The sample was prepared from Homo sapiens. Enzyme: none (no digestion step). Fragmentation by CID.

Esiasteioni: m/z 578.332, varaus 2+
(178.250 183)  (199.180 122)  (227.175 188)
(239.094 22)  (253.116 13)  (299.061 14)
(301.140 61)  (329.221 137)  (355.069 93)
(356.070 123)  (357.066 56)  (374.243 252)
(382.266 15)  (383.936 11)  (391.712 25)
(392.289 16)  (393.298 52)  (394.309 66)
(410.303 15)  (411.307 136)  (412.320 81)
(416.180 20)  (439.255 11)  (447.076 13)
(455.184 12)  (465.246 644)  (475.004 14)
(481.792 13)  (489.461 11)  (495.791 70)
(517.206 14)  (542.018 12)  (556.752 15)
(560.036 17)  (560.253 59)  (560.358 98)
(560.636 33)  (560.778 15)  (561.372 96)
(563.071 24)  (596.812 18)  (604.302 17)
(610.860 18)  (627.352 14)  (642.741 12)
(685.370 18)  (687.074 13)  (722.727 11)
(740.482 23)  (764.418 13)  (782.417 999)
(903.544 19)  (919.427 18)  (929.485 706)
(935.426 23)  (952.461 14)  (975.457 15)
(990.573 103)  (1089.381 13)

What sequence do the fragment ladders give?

Neutral precursor mass: 1154.649 Da, from m/z 578.332 at charge 2+.

The y series goes from the C-terminus, and its starting value is water plus a proton (19.018):
y2 253.116: +234.098 = possibly A + Y, or F + S, or H + P (order not shown)
y3 416.180: +163.064 = Y
y5 685.370: +269.190 = possibly L/I + R (order not shown)
y6 782.417: +97.047 = P
y7 929.485: +147.068 = F
Between the last y ion and the whole peptide (MH+): 226.17 = possibly L/I + L/I

The b-ion series, read from the N-terminus, with a start of 1.007 (one proton):
b2 227.175: +226.168 = possibly L/I + L/I
b3 374.243: +147.068 = F
b 740.482: +366.239 = an open gap
b 903.544: +163.062 = Y
b 990.573: +87.029 = S
Beyond the last b ion, up to the whole peptide (MH+, less water): 147.07 = F

From these steps alone: (226.168 Da)FP(269.190 Da)YSF.

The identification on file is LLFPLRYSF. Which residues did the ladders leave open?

LL accounts for the 226.168 gap (calc. 226.168).
LR accounts for the 269.190 gap (calc. 269.185).
The peptide's calculated mass is 1154.649 Da.

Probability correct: 0.99
Ions assigned: 782.42 is y6, 929.49 is y7, 465.25 is y7^2+, 374.24 is b3, 227.18 is b2, 199.18 is a2, 990.57 is b8, 495.79 is b8^2+, 391.71 is y6^2+, 740.48 is b6, 416.18 is y3, 903.54 is b7, 685.37 is y5, 253.12 is y2